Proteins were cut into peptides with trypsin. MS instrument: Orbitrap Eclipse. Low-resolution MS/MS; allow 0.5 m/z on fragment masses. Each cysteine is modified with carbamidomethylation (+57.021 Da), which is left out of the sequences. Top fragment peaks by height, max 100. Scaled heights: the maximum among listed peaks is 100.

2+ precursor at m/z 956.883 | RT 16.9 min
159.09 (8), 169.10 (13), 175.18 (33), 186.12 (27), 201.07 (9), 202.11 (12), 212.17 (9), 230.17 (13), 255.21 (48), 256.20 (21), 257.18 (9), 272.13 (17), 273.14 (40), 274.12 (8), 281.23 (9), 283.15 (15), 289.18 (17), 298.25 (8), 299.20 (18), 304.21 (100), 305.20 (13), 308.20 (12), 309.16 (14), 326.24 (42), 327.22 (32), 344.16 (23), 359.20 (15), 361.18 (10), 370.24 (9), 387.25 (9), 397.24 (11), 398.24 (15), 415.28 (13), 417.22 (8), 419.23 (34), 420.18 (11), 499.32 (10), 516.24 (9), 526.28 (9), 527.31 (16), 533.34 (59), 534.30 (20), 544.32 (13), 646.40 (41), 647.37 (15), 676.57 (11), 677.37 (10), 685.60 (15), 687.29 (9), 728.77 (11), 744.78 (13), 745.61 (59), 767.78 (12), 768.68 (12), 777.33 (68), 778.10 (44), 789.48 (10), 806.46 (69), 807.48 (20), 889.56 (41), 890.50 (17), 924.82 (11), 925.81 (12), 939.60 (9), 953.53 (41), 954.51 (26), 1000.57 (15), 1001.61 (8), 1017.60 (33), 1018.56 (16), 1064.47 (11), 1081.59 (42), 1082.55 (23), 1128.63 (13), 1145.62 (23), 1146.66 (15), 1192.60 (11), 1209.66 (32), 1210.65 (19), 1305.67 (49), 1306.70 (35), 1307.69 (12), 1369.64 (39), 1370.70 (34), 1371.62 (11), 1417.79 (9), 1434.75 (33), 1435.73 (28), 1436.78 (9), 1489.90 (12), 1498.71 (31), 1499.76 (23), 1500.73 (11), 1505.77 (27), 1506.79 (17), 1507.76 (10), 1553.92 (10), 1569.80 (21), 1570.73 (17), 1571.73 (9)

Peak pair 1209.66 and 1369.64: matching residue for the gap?
The gap equals 159.98 and corresponds to cysteine (C) with carbamidomethylation, which has a residue mass of 160.03.

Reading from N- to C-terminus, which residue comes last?
That is arginine (R).

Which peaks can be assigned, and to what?
175.18: y1 +R, 304.21: y2 +E, 419.23: y3 +D, 533.34: y4 +N, 646.40: y5 +L, 806.46: y6 +C, 953.53: y7 +M[+15.9949], 1081.59: y8 +Q, 1209.66: y9 +Q, 1369.64: y10 +C, 685.60: y10(2+), 1498.71: y11 +E, 1569.80: y12 +A, 186.12: b2 +AN, 273.14: b3 +S, 344.16: b4 +A, 415.28: b5 +A, 544.32: b6 +E, 1064.47: y8-NH3, 1192.60: y9-NH3, 169.10: b2-NH3, 255.21: b3-H2O, 326.24: b4-H2O, 397.24: b5-H2O, 398.24: b5-NH3, 526.28: b6-H2O, 527.31: b6-NH3, 687.29: b7-NH3, 387.25: a5, 516.24: a6 or y4-NH3, 420.18: y3 13C, 534.30: y4 13C, 647.37: y5 13C, 807.48: y6 13C, 954.51: y7 13C, 1082.55: y8 13C, 1210.65: y9 13C, 1370.70: y10 13C, 1499.76: y11 13C, 1570.73: y12 13C

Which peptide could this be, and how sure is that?
  ANSAAECQQM[+15.9949]CLNDER	99%

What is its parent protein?
Microneme protein MIC17C (MIC17C, S8EXK9), residues 224 to 239 (other genes whose proteins hold it: 2).

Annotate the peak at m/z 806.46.
Peak m/z 806.46 -> y6: the last 6 residues (CLNDER), charge 1+.

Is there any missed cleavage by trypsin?
No missed sites.